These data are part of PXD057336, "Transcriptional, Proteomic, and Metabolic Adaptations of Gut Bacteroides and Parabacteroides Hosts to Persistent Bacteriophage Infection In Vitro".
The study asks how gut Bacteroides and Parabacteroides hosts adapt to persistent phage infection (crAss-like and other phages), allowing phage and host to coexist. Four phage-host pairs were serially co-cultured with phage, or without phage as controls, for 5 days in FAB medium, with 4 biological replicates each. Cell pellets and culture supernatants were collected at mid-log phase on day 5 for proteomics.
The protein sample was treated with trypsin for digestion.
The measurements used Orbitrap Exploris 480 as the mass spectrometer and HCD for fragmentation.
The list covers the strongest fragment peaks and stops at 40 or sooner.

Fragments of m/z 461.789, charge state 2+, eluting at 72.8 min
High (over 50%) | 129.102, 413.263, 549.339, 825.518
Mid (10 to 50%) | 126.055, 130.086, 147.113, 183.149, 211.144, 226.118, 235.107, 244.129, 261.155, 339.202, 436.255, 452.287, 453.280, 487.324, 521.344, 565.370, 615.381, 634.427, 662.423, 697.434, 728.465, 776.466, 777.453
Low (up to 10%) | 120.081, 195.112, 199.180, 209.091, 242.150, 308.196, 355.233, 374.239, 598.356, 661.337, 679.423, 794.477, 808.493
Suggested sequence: PPLQLINK (confident, 99%)
PTMs: none | Formula: C43H75N11O11 | Intensity explained: 85% | Backbone bonds with an ion: 7 of 7 | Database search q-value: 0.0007 | Protein: Isoleucine--tRNA ligase (ileS, A0A6N2TT18) | Residues: 370-377 | Protein's organism: Bacteroides intestinalis | Specificity: one end was not made by the enzyme | Residues the ladder does not order: none
Ion assignments:
m/z 825.518: y7
m/z 129.102: y1-H2O
m/z 413.263: y7^2+
m/z 549.339: b5
m/z 662.423: b6
m/z 147.113: y1
m/z 261.155: y2
m/z 436.255: b4
m/z 728.465: y6
m/z 130.086: y1-NH3
m/z 452.287: internal PLQL
m/z 339.202: internal PLQ
m/z 615.381: y5
m/z 776.466: b7
m/z 521.344: a5
m/z 244.129: y2-NH3
m/z 183.149: internal PL-CO
m/z 453.280: p-NH3^2+
m/z 634.427: a6
m/z 565.370: internal PLQLI
m/z 487.324: y4
m/z 211.144: internal PL
m/z 374.239: y3
m/z 308.196: b3
m/z 808.493: y7-NH3
m/z 598.356: y5-NH3
m/z 355.233: internal LQL
m/z 195.112: b2
m/z 242.150: internal LQ